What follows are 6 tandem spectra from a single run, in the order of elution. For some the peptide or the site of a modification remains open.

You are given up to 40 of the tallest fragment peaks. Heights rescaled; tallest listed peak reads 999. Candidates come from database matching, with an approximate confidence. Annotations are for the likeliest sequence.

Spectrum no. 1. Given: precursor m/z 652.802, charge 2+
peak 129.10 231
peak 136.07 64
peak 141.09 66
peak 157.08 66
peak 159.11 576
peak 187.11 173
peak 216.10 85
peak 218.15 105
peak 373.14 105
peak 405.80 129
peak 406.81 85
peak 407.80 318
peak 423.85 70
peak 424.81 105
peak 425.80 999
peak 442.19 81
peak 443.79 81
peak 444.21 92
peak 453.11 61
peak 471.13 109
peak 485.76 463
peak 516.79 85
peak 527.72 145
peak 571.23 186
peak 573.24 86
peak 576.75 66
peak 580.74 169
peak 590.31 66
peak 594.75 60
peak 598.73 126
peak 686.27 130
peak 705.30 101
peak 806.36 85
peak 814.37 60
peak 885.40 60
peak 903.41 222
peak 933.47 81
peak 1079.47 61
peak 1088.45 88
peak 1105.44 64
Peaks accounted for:
159.11	a2
187.11	b2
218.15	y2
442.19	int PTDQ
444.21	y4-18
573.24	y5-17
686.27	int PTDQED
705.30	y6
806.36	y7
885.40	y8-18
903.41	y8
Best hit: SVTNPTDQEDKA (probable)

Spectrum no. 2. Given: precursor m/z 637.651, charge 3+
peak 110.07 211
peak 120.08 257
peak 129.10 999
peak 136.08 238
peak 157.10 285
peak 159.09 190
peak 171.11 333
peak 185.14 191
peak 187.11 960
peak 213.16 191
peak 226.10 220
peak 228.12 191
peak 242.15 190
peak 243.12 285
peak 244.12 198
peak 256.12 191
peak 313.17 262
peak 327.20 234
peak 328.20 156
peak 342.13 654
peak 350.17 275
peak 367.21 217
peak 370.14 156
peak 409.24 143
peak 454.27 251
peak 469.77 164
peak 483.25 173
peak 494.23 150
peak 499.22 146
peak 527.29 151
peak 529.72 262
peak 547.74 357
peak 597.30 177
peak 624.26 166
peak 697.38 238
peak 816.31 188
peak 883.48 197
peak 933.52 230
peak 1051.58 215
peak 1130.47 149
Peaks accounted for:
110.07	imm. H
129.10	a2
157.10	b2
159.09	imm. W
342.13	int DEP
454.27	y4
697.38	y6
Best hit: GVSTLDEPSAAWGWHGLK (possible)

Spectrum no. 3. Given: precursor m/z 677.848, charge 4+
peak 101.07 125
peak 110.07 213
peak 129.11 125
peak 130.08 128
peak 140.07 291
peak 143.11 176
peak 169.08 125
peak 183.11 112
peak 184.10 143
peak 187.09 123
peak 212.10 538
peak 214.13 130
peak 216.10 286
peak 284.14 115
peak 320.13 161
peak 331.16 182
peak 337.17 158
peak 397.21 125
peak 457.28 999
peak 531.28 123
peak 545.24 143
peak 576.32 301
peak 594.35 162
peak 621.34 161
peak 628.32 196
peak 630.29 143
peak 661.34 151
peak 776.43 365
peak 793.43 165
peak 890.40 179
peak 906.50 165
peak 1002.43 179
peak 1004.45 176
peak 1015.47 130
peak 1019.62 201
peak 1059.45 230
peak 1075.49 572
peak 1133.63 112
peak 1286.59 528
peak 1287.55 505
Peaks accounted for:
110.07	imm. H
130.08	y1-17
212.10	b2-18
397.21	y7^2+
457.28	y4
545.24	b5-17
594.35	y5
793.43	y7
890.40	b8
906.50	y8
1002.43	b9-17
1019.62	y9
1059.45	b10-17
1133.63	y10
1286.59	b12-18
1287.55	b12-17
Best hit: QTANFDRGEGLDVATNLLQAHPNVK (probable)

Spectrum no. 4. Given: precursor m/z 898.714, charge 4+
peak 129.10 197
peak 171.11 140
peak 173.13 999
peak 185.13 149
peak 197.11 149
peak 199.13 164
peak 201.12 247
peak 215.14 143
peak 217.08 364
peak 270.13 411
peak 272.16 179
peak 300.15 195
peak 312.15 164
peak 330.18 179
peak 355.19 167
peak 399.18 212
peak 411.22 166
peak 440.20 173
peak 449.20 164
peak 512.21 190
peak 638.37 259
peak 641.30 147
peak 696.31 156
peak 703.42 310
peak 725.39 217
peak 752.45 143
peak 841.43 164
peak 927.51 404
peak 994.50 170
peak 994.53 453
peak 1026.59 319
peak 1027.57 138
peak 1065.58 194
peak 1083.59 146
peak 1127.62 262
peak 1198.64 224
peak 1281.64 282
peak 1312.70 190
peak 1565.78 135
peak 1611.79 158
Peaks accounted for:
173.13	a2
201.12	b2
703.42	y6
927.51	y8
1127.62	y10
1198.64	y11
1312.70	y12
Best hit: TVSEIATDPALRAEIQDAVNNANATVSHSEAIKR (possible)

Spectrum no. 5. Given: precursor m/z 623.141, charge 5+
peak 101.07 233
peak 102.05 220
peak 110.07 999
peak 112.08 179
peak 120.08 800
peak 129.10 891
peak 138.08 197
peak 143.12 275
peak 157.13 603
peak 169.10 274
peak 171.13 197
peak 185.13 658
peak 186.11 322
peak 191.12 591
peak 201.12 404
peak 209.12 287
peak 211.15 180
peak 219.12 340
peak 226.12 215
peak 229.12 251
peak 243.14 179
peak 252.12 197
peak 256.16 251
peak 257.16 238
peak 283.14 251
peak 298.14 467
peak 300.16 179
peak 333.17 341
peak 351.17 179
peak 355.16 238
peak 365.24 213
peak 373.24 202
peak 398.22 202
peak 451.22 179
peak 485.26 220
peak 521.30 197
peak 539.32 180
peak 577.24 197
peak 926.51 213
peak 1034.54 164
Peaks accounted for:
102.05	imm. E
110.07	imm. H
129.10	y1-18
157.13	a2
185.13	b2
256.16	b3
283.14	int GQP
298.14	int PAE
926.51	y9-17
Best hit: AIAVEGQPAEVLVQQAEHLNADAIVVGNKK (possible)

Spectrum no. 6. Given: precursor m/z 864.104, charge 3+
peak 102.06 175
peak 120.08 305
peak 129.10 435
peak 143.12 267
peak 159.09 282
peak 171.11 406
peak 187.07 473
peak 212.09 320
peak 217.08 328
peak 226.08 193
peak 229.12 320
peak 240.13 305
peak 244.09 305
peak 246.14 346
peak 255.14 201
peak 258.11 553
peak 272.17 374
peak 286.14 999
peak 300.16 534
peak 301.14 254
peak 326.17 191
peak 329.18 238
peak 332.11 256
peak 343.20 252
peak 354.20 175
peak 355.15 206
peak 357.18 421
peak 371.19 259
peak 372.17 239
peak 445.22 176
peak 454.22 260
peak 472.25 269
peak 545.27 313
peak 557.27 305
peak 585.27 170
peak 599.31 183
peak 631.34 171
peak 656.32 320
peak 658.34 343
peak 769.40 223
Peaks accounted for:
102.06	imm. E
120.08	imm. F
143.12	a2
159.09	imm. W
171.11	b2
229.12	y2-17
246.14	y2
258.11	int ADA
286.14	b3
300.16	int DAL
329.18	a4
357.18	b4
371.19	int ADAL
545.27	int TEKW
656.32	b7
769.40	b8
Best hit: VADALGELFANEGALTEKWISENL (probable)

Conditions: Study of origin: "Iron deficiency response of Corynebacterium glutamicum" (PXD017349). The sample material stems from Corynebacterium glutamicum ATCC 13032. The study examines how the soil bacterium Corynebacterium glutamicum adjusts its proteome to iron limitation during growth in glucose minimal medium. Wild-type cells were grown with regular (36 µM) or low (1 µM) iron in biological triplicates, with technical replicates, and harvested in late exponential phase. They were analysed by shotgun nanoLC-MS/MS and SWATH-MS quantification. Sample details: strain: ATCC 13032; genotype: wild type; material: cells; medium: glucose minimal medium; time: late exponential phase; treatment: regular iron; dose: 36 µM iron. Enzymatic digestion was performed using trypsin. Acquisition was done on TripleTOF 6600.